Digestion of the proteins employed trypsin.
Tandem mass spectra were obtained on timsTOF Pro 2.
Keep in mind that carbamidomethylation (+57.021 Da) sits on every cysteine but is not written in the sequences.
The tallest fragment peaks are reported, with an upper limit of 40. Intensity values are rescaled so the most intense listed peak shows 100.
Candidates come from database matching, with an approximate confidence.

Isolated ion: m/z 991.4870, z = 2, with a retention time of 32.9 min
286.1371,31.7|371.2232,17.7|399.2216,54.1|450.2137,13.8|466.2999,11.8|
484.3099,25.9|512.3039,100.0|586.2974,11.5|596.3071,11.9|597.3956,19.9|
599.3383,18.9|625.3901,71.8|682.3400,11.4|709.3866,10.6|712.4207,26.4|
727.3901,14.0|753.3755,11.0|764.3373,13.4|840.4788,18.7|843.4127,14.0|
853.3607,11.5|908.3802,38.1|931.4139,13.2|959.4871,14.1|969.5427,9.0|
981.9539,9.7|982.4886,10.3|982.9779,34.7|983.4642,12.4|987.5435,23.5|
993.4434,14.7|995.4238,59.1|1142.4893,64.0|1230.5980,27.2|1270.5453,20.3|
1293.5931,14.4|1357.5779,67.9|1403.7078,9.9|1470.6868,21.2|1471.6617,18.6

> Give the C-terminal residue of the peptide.
Arginine, written R.

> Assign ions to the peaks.
450.21 y3+, 764.34 y6+, 908.38 y8+, 995.42 y9+, 1142.49 y10+, 1270.55 y11+, 1357.58 y12+, 1470.69 y13+, 286.14 b3+, 399.22 b4+, 512.30 b5+, 625.39 b6+, 712.42 b7+, 840.48 b8+, 987.54 b9+, 1403.71 b14+, 931.41 y9-CH4SO+, 969.54 b9-H2O+, 484.31 a5+, 597.40 a6+, 959.49 p-CH4SO++, 982.49 p-H2O++, 982.98 p-NH3++

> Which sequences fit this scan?
- LGDLLISQFSGSNAEQM(+15.99)R (almost certain)

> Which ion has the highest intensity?
m/z 512.3039 is b5+: the first 5 residues (LGDLL), charge 1+.

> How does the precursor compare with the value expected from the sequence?
Taking 991.4860 as the calculated m/z, the error equals +1.0 ppm.

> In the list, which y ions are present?
y3, y6, y8, y9, y10, y11, y12 and y13.